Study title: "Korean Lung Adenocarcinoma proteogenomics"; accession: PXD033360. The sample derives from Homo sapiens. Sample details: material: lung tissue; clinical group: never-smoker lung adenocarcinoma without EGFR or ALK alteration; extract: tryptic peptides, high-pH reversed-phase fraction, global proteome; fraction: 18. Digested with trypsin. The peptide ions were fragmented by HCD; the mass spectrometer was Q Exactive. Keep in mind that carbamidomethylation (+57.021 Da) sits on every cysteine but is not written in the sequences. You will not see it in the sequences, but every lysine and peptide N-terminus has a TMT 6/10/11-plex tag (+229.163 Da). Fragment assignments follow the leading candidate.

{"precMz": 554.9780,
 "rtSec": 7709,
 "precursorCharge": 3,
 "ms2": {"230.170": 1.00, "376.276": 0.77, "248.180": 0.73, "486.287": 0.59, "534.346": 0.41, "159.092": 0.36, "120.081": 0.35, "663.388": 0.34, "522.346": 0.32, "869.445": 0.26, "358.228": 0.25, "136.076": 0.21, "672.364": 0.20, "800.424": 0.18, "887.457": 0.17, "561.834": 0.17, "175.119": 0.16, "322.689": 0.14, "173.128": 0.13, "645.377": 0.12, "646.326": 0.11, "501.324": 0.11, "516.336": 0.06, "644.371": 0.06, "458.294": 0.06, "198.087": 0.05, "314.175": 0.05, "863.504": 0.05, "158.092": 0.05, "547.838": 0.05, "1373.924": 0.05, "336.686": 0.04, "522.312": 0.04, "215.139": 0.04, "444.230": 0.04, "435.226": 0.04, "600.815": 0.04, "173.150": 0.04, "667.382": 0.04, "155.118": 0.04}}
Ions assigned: y1 +K (376.276), y3 +GT (534.346), y4 +E (663.388), y6 +SI (863.504), b1 +Q (358.228), b2 +Q (486.287), b3 +W (672.364), b4 +Q (800.424), b5 +S (887.457), y3-H2O (516.336), y4-H2O (645.377), b5-H2O (869.445), a2 (458.294), a3 (644.371), imm. W (159.092), cleaved tag (230.170)
Putative peptide: QQWQSIEGTK (confident)
Formula: C68[13C]8H121N17[15N]2O22; Theoretical neutral mass: 1661.9143 Da; Mass error: -1.3 ppm; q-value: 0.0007; Source protein: Paired immunoglobulin-like type 2 receptor alpha (PILRA, Q9UKJ1); Species: Homo sapiens; Neutral mass: 1661.912 Da; Residues the ladder does not order: G8-T9